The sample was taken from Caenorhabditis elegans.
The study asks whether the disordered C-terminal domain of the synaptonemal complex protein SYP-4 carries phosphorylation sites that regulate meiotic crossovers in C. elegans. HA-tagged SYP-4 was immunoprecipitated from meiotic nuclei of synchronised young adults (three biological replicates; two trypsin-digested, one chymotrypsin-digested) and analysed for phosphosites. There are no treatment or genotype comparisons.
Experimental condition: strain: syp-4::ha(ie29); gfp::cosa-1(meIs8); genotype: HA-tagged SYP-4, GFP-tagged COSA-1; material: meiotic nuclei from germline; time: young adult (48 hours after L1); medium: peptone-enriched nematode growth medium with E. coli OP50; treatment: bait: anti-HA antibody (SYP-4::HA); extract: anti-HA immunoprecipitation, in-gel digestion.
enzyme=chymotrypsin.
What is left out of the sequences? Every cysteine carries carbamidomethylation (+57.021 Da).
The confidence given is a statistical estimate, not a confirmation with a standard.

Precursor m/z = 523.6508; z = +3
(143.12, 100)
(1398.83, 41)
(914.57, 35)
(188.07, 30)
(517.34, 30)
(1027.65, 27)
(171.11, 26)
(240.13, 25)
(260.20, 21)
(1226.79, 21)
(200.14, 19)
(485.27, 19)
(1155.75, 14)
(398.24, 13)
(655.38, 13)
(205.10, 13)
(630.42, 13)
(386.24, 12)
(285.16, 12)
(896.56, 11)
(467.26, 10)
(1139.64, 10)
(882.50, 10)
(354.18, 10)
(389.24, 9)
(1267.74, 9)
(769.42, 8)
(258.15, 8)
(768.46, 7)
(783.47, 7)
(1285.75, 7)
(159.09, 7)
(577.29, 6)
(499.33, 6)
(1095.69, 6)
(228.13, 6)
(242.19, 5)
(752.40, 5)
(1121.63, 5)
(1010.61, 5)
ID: AVGDAKLGNLIKEKL
Assignment confidence: 98%
Alternatives: none in contention
Molecular formula: C70H125N19O21; Monoisotopic mass: 1567.9297 Da; Mass error: +0.5 ppm; Backbone bonds with an ion: 10 of 14; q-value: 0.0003; From protein: Nop domain-containing protein (nol-58, O45012); Residues: 87-101
Labelled peaks:
* 260.20 = y2
* 389.24 = y3
* 517.34 = y4
* 630.42 = y5
* 914.57 = y8
* 1027.65 = y9
* 1155.75 = y10
* 1226.79 = y11
* 1398.83 = y13
* 171.11 = b2
* 228.13 = b3
* 655.38 = b7
* 242.19 = y2-H2O
* 499.33 = y4-H2O
* 896.56 = y8-H2O
* 143.12 = a2
* 200.14 = a3
* 240.13 = int KE-H2O
* 258.15 = int KE
* 285.16 = int LGN
* 386.24 = int KEK
* 398.24 = int LGNL